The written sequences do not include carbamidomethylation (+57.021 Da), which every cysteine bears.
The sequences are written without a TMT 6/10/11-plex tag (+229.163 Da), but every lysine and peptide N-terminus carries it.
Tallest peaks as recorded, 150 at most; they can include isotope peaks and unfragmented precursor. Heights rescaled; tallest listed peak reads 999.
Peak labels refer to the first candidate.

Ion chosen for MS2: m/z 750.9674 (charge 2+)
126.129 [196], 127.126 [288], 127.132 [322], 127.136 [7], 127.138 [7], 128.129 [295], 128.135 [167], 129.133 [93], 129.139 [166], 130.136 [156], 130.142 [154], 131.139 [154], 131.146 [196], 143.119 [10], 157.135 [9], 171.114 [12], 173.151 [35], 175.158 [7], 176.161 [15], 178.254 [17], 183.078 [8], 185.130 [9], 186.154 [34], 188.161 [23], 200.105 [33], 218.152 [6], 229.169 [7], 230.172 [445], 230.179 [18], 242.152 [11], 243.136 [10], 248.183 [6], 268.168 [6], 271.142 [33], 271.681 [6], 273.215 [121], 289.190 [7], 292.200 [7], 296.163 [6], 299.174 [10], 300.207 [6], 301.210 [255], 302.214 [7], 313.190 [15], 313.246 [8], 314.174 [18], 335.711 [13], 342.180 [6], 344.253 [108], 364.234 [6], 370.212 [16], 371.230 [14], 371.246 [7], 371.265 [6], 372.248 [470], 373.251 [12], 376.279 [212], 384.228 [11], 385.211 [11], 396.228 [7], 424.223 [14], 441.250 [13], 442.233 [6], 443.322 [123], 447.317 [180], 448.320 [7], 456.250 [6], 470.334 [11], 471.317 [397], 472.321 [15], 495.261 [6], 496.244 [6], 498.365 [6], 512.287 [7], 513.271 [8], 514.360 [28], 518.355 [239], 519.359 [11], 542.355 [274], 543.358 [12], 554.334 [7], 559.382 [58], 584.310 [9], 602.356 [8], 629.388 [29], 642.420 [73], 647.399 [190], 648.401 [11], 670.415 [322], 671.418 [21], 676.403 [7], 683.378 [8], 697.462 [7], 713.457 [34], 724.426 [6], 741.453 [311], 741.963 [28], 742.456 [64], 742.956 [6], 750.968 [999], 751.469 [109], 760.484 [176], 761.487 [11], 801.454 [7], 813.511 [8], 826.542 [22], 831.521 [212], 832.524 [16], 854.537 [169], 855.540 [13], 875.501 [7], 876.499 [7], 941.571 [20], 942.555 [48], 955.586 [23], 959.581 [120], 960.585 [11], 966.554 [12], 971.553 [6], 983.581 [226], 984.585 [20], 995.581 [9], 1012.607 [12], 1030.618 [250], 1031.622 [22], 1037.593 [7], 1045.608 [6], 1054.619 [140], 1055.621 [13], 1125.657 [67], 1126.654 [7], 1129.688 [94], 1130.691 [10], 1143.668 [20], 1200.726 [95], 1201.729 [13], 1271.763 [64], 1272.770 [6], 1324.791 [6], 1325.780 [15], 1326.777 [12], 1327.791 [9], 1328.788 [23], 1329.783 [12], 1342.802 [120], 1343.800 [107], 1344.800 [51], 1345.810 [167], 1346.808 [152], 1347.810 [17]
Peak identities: 376.28 is y1, 447.32 is y2, 518.36 is y3, 647.40 is y4, 760.48 is y5, 831.52 is y6, 959.58 is y7, 1030.62 is y8, 1129.69 is y9, 1200.73 is y10, 301.21 is b1, 372.25 is b2, 471.32 is b3, 542.36 is b4, 670.42 is b5, 741.45 is b6, 854.54 is b7, 983.58 is b8, 1054.62 is b9, 1125.66 is b10, 629.39 is y4-H2O, 813.51 is y6-H2O, 941.57 is y7-H2O, 942.56 is y7-NH3, 1012.61 is y8-H2O, 724.43 is b6-NH3, 966.55 is b8-NH3, 1037.59 is b9-NH3, 273.22 is a1, 344.25 is a2, 443.32 is a3, 514.36 is a4, 642.42 is a5, 713.46 is a6, 826.54 is a7, 955.59 is a8, 750.97 is precursor 2+, 143.12 is AV-CO internal, 157.14 is AL-CO internal, 171.11 is AV internal, 185.13 is AL internal, 200.11 is AQ internal, 242.15 is AVA internal, 243.14 is LE internal, 271.14 is AQA internal, 296.16 is ALE-H2O internal, 299.17 is VAQ internal, 313.19 is QAL internal, 314.17 is ALE internal, 370.21 is AVAQ internal, 384.23 is AQAL internal, 385.21 is ALEA internal, 442.23 is QALE internal, 230.17 is tag ion, 126.13 is tag reporter, 127.13 is tag reporter, 127.13 is tag reporter, 127.14 is tag reporter, 127.14 is tag reporter, 128.13 is tag reporter, 128.14 is tag reporter, 129.13 is tag reporter, 129.14 is tag reporter, 130.14 is tag reporter, 130.14 is tag reporter, 131.14 is tag reporter, 131.15 is tag reporter, 302.21 is b1 13C, 373.25 is b2 13C, 448.32 is y2 13C, 472.32 is b3 13C, 519.36 is y3 13C, 543.36 is b4 13C, 648.40 is y4 13C, 671.42 is b5 13C, 742.46 is b6 13C, 751.47 is precursor 2+ 13C, 761.49 is y5 13C, 832.52 is y6 13C, 855.54 is b7 13C, 960.59 is y7 13C, 984.59 is b8 13C, 1031.62 is y8 13C, 1055.62 is b9 13C, 1126.65 is b10 13C, 1130.69 is y9 13C, 1201.73 is y10 13C
Top candidate: AAVAQALEAAK
Confidence in the match: 0.99
Not ruled out: none close
Modifications: only the fixed ones; Theoretical neutral mass: 1499.9077 Da; Mass error: +8.3 ppm; Share of listed intensity explained: 88%; Cleavages seen: 10 of 10; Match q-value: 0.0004; Protein match: Urocanate reductase (Dhaf_4309, B8FUP4); Organism: Desulfitobacterium hafniense; Neutral mass: 1499.920 Da; Order not shown by the fragments: none

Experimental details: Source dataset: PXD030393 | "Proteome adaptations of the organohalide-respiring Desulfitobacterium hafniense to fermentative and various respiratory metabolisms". Sample species: Desulfitobacterium hafniense DCB-2. Sample details: strain: DCB-2; material: cells; extract: OFF-Gel peptide fraction; fraction: 04. Cleavage enzyme: trypsin. The measurements used Orbitrap Fusion Lumos as the mass spectrometer and HCD for fragmentation.